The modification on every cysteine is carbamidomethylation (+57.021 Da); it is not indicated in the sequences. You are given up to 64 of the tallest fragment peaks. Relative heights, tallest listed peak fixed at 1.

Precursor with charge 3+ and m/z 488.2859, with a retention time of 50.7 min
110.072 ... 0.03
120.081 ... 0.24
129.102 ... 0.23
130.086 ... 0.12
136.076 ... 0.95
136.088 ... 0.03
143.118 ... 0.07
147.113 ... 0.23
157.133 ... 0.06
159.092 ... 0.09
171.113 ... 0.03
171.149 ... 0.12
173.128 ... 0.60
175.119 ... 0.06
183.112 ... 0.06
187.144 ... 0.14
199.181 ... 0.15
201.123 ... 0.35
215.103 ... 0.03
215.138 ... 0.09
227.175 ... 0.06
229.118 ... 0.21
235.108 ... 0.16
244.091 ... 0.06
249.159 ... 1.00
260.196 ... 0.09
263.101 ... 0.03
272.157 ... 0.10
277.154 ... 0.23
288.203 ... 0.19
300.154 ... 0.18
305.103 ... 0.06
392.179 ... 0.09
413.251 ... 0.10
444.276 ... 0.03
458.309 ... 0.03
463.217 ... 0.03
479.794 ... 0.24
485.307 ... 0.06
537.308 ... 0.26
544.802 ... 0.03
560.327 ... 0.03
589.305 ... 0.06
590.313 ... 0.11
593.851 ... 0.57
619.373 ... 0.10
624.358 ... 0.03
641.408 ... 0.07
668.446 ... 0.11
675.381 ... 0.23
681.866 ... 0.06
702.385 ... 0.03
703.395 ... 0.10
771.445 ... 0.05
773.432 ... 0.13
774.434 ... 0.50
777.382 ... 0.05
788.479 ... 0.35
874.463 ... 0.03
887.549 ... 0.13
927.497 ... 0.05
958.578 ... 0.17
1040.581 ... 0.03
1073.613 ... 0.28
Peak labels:
m/z 147.113: y1
m/z 260.196: y2
m/z 485.307: y4
m/z 641.408: y5
m/z 788.479: y6
m/z 887.549: y7
m/z 444.276: y7²⁺
m/z 958.578: y8
m/z 479.794: y8²⁺
m/z 1073.613: y9
m/z 537.308: y9²⁺
m/z 593.851: y10²⁺
m/z 277.154: b2
m/z 129.102: y1-H2O
m/z 130.086: y1-NH3
m/z 771.445: y6-NH3
m/z 249.159: a2
m/z 143.118: internal-AV-CO
m/z 171.113: internal-AV
m/z 201.123: internal-LD-CO
m/z 229.118: internal-LD
m/z 300.154: internal-LDA
m/z 392.179: internal-YLD
m/z 463.217: internal-YLDA
m/z 120.081: Imm-F
m/z 136.076: Imm-Y
Rank 1: IYLDAVFRPQLK, very high
PTMs: none | Chemical formula: C70H111N17O17 | Theoretical neutral mass: 1461.8344 Da | Mass error: +1.0 ppm | Matched intensity: 62% | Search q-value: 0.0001 | Residues whose order the peaks leave open: I1-Y2, P9-Q10

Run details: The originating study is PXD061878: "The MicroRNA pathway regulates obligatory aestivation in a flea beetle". Species sampled: Psylliodes chrysocephalus. Conditions of this sample: material: whole body, adult females (pool of 4). Digested with trypsin. Acquired on Q Exactive with HCD.